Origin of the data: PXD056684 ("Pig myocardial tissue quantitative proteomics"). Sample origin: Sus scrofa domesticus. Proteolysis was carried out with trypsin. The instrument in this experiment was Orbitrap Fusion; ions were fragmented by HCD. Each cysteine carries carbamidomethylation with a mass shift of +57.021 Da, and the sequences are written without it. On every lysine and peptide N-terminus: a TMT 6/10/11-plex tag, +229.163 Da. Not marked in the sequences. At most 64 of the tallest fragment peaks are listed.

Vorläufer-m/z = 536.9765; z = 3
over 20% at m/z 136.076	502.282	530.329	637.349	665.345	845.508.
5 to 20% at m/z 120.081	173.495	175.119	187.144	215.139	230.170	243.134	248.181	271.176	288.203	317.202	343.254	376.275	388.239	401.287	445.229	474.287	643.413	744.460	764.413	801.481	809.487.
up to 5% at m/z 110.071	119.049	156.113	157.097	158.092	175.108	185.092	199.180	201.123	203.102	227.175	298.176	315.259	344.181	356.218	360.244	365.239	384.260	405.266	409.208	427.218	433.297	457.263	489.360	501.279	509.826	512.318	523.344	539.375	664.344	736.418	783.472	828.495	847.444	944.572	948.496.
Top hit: SANYVTTLEILR
Certainty: confident
Alternative assignments: nothing close
Formula: C69[13C]4H122N17[15N]O22; Monoisotopic mass: 1607.9086 Da; Error: -0.6 ppm; Intensity explained: 84%; Backbone bonds with an ion: 11 of 11; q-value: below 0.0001; Stretches of unproven order: none
Ions assigned:
mz,ion
136.076,immonium Y
158.092,y(1)-NH3
175.108,internal TT-CO
175.119,y(1)
185.092,internal TT-H2O
187.144,internal TL-CO
199.180,internal IL-CO
201.123,internal VT
203.102,internal TT
215.139,internal TL
227.175,internal IL
230.170,tag ion
243.134,internal LE
271.176,y(2)-NH3
288.203,y(2)
317.202,b(1)
344.181,internal TLE
356.218,internal LEI
360.244,a(2)
384.260,y(3)-NH3
388.239,b(2)
401.287,y(3)
445.229,internal TTLE
457.263,internal TLEI
474.287,a(3)
502.282,b(3)
512.318,y(4)-H2O
530.329,y(4)
637.349,a(4)
643.413,y(5)
665.345,b(4)
736.418,a(5)
744.460,y(6)
764.413,b(5)
845.508,y(7)
847.444,b(6)-H2O
944.572,y(8)
948.496,b(7)-H2O